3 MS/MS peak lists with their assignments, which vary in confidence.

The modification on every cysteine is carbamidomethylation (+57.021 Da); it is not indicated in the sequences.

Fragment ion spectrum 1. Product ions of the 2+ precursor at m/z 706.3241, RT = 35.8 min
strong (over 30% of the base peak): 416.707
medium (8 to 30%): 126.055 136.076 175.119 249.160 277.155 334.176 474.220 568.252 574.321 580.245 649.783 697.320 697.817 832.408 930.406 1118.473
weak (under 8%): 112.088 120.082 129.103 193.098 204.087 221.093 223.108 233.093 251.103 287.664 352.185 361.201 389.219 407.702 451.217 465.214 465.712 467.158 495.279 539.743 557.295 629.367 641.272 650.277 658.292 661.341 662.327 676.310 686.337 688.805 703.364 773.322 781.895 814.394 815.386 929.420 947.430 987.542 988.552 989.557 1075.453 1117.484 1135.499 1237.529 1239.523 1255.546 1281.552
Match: LYGMN[Deamidated]EEGWRR - 0.99
Bond coverage: 8 of 10
Fragment matches:
- y6^2, 416.707
- a2, 249.160
- y7^2, 474.220
- Y immonium, 136.076
- y1, 175.119
- b3, 334.176
- y6, 832.408
- y9-NH3, 1118.473
- precursor-NH3^2, 697.817
- y10^2, 649.783
- y9^2, 568.252
- b2, 277.155
- precursor-H2O^2, 697.320
- y4, 574.321
- y7-NH3, 930.406
- b5, 580.245
- b10, 1237.529
- y7, 947.430
- y5^2, 352.185
- y6-H2O^2, 407.702
- y6-NH3, 815.386
- y5, 703.364
- y9, 1135.499
- y10-NH3^2, 641.272
- y4-NH3, 557.295
- y7-NH3^2, 465.712
- b4, 465.214
- y5-NH3, 686.337
- internal YG, 221.093
- y8^2, 539.743
- R-NH3 immonium, 112.088
- internal YGMN[Deamidated], 467.158
- y6-H2O, 814.394
- y9-H2O, 1117.484
- y7-H2O, 929.420
- internal YG-CO, 193.098

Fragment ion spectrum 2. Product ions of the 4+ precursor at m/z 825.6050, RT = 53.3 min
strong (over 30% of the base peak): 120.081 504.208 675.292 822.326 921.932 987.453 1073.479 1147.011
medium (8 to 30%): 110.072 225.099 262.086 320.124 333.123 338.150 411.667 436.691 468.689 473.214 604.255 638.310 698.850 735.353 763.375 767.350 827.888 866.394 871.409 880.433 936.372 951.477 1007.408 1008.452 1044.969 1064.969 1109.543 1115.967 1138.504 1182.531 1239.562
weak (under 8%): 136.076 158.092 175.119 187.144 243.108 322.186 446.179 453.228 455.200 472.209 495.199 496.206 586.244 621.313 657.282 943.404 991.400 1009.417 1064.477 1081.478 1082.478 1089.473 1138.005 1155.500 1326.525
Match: HSFTMAM[Oxidation]NAFGDMTSEEFRQVMNGFQNR - 0.99
Bond coverage: 19 of 27
Fragment matches:
- y19^2, 1147.011
- y18^2, 1073.479
- b9^2, 504.208
- b6, 675.292
- F immonium, 120.081
- y16^2, 987.453
- y15^2, 921.932
- b7, 822.326
- b9, 1007.408
- y14^2, 871.409
- b7^2, 411.667
- b5, 604.255
- y17^2, 1044.969
- b8^2, 468.689
- b8, 936.372
- y18-NH3^2, 1064.969
- y6, 735.353
- internal M[Oxidation]N, 262.086
- y11^2, 698.850
- y7, 866.394
- y19-NH3^2, 1138.504
- y20^2, 1182.531
- internal FGD, 320.124
- b4, 473.214
- internal AM[Oxidation]N, 333.123
- b2, 225.099
- y13^2, 827.888
- y12^2, 763.375
- H immonium, 110.072
- b6^2, 338.150
- y21^2, 1239.562
- b6-H2O, 657.282
- internal QN, 243.108
- y1, 175.119
- y5, 621.313
- b9-H2O^2, 495.199
- b5-H2O, 586.244
- y19-H2O^2, 1138.005
- y18-H2O^2, 1064.477
- b4-H2O, 455.200
- b12, 1326.525
- y1-NH3, 158.092
- b9-CH4SO, 943.404

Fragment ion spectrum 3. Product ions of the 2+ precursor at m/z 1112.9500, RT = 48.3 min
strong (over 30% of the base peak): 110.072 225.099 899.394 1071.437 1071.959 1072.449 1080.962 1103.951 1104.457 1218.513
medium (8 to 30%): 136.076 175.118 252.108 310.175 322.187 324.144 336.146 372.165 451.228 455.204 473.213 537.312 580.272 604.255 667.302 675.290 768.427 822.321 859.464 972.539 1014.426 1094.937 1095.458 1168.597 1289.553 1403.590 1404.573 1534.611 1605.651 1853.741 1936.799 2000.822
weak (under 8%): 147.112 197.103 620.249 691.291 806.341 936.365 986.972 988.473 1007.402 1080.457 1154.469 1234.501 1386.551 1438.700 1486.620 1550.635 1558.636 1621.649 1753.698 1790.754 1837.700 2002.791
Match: HSFTMAM[Oxidation]NAFGDMTSEEFR - 0.55 or HSFTM[Oxidation]AMNAFGDMTSEEFR - 0.40
Fragment matches for the leading candidate:
- precursor-CH4SO^2, 1080.962
- precursor-NH3^2, 1104.457
- b2, 225.099
- precursor-H2O^2, 1103.951
- H immonium, 110.072
- y9, 1071.437
- y10, 1218.513
- y7, 899.394
- y2, 322.187
- y11, 1289.553
- y12, 1403.590
- y4, 580.272
- b3, 372.165
- y1, 175.118
- y3, 451.228
- y5, 667.302
- b4-H2O, 455.204
- y17, 2000.822
- b5, 604.255
- b7, 822.321
- b4, 473.213
- b6, 675.290
- y8, 1014.426
- y16, 1853.741
- b9, 1007.402
- y13, 1550.635
- y14, 1621.649
- y12-NH3, 1386.551
- y13-CH4SO, 1486.620
- b14, 1558.636
- b10, 1154.469
- a2, 197.103
- b8, 936.365

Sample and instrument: Biological source: Homo sapiens. Digestion: trypsin. Fragment ions were generated by HCD.